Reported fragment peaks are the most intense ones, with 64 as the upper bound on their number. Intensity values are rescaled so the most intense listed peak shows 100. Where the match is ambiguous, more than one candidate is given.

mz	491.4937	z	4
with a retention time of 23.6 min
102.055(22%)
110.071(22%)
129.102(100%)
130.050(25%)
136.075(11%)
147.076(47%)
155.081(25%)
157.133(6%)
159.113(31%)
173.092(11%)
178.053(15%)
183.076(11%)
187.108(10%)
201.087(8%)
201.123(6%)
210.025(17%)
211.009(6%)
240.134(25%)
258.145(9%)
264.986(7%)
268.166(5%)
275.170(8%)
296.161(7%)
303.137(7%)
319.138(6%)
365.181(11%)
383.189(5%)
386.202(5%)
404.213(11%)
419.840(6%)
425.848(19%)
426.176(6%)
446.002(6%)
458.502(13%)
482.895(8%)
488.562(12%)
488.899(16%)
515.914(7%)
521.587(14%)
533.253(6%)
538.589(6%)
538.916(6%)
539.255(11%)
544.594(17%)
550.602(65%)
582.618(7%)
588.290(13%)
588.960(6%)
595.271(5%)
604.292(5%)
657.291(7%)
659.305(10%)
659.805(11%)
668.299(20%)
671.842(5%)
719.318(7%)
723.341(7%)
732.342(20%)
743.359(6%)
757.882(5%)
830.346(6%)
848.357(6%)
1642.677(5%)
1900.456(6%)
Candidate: EALSVKEETKEDAEEKQ (confidence 0.99)
Theoretical neutral mass: 1961.9429 Da | Share of listed intensity explained: 50% | Bond coverage: 13 of 16 | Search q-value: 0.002 | Species: Homo sapiens | Neutral mass: 1961.946 Da
Interpreted peaks: a1 102.055; y1-NH3 130.050; y1 147.076; int(SV-CO) 159.113; a2 173.092; b2-H2O 183.076; int(SV) 187.108; b2 201.087; int(LS) 201.123; y2-NH3 258.145; y2 275.170; b3-H2O 296.161; b4-H2O 383.189; y3-H2O 386.202; y3 404.213; y12^3+ 488.562; y12^3+ 13C 488.899; y13^3+ 521.587; y4 533.253; y9^2+ 539.255; y14^3+ 550.602; y15^3+ 588.290; y10-NH3^2+ 595.271; y5 604.292; y11^2+ 668.299; y6 719.318; y12-H2O^2+ 723.341; y12^2+ 732.342; y7-H2O 830.346; y7 848.357

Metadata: organism=Homo sapiens. Conditions of this sample: material: prefrontal cortex, sarkosyl-insoluble filament extract; clinical group: FTLD-TDP type C; extract: sarkosyl-insoluble, chymotrypsin digest; fraction: 5. Proteins were proteolysed with chymotrypsin. Instrument and fragmentation method: Q Exactive Plus, HCD.